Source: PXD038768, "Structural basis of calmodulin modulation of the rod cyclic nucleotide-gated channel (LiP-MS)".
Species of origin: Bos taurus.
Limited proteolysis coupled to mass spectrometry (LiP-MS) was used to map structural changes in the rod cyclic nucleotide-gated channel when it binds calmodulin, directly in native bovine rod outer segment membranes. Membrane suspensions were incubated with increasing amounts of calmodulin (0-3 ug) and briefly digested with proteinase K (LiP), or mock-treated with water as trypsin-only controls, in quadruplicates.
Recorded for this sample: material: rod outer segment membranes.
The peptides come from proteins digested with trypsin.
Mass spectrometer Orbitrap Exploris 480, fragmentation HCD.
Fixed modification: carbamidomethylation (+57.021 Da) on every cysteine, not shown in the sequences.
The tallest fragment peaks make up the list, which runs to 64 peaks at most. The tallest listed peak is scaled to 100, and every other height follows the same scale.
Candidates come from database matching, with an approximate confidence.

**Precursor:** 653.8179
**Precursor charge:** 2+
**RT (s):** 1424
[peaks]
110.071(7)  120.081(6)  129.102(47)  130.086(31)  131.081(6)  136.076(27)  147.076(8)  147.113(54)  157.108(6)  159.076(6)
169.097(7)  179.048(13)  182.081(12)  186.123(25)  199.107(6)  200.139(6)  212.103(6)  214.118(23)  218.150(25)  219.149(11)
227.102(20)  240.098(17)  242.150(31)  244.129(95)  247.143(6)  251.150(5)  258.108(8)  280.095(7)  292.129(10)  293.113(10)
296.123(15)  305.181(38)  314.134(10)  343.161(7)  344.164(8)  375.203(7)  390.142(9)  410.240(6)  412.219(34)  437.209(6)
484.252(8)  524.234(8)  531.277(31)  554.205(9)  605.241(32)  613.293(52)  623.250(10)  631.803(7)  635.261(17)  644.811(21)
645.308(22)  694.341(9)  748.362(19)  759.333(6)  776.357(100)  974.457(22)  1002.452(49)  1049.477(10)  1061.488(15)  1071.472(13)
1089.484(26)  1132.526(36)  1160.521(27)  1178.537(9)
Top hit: RTPEEYPESAK [high]
Mods: none | Elemental formula: C56H87N15O21 | Theoretical neutral mass: 1305.6201 Da | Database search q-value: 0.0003 | Organism: Bos taurus | Neutral mass: 1305.621 Da
Annotation: 129.102 is y1-H2O, 130.086 is y1-NH3, 131.081 is internal SA-CO, 136.076 is imm Y, 147.113 is y1, 159.076 is internal SA, 199.107 is internal TP, 200.139 is y2-H2O, 218.150 is y2, 227.102 is internal PE, 293.113 is internal EY, 296.123 is internal PES-H2O, 305.181 is y3, 314.134 is internal PES, 437.209 is b7²⁺, 484.252 is b4, 531.277 is y5, 613.293 is b5, 644.811 is parent-H2O²⁺, 645.308 is parent-NH3²⁺, 694.341 is y6, 748.362 is a6, 759.333 is b6-NH3, 776.357 is b6, 974.457 is a8, 1002.452 is b8, 1049.477 is y9, 1061.488 is a9, 1071.472 is b9-H2O, 1089.484 is b9, 1132.526 is a10, 1160.521 is b10